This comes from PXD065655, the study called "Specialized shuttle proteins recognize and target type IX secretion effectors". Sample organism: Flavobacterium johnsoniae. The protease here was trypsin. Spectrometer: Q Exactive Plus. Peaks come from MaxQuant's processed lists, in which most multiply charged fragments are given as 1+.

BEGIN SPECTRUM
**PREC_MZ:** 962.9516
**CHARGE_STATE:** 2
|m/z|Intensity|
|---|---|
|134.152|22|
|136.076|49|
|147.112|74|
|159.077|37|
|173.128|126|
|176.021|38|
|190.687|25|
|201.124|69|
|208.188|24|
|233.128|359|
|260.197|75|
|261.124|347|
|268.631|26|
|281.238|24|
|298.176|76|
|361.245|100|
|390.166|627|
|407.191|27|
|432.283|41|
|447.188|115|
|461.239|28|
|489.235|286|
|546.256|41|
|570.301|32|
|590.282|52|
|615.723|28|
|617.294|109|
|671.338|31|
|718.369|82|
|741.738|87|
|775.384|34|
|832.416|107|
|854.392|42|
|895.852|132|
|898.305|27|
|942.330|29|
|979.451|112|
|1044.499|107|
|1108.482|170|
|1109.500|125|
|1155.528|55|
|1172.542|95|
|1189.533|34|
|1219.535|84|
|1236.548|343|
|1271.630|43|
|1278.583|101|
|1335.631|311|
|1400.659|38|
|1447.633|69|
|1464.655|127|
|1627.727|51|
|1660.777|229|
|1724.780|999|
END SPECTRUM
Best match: SLPYEVQEM[+15.9949]NND[+57.0215]ATLK
Match confidence: moderate, 75%
Explained peaks: [(147.112, "y1+"), (260.197, "y2+"), (361.245, "y3+"), (432.283, "y4+"), (718.369, "y6+"), (832.416, "y7+"), (979.451, "y8+"), (1236.548, "y10+"), (1335.631, "y11+"), (1464.655, "y12+"), (1627.727, "y13+"), (1724.780, "y14+"), (201.124, "b2+"), (298.176, "b3+"), (461.239, "b4+"), (590.282, "b5+"), (1044.499, "y9-CH4SO+"), (1219.535, "y10-NH3+"), (1271.630, "y11-CH4SO+"), (1400.659, "y12-CH4SO+"), (1447.633, "y12-NH3+"), (1660.777, "y14-CH4SO+"), (671.338, "b6-H2O+"), (173.128, "a2+"), (233.128, "internal PY-CO"), (261.124, "internal PY"), (390.166, "internal PYE"), (489.235, "internal PYEV"), (617.294, "internal PYEVQ"), (136.076, "Imm-Y")]